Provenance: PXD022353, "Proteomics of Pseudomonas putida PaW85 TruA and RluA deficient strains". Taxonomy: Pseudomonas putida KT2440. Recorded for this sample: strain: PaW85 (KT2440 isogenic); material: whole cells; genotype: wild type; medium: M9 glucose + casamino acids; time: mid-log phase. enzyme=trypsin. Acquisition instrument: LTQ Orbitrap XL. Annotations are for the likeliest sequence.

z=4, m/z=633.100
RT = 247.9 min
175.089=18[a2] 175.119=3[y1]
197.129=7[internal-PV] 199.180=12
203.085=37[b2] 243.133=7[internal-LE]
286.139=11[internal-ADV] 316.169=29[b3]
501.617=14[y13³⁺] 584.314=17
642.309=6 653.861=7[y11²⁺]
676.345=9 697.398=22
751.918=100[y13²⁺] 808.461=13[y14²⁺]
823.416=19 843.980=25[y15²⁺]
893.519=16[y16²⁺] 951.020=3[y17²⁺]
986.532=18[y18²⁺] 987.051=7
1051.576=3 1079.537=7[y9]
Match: MALLEADVALPVVKDFVNSVKDR
Est. probability: 99%
Calculated monoisotopic mass: 2528.3672 Da
Matched intensity: 77%
Bond coverage: 11 of 22
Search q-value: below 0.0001
Organism: Pseudomonas putida
Neutral mass: 2528.371 Da
Residues the ladder does not order: M1-A2, L4-E5, P11-V12, V13-K14, D15-D22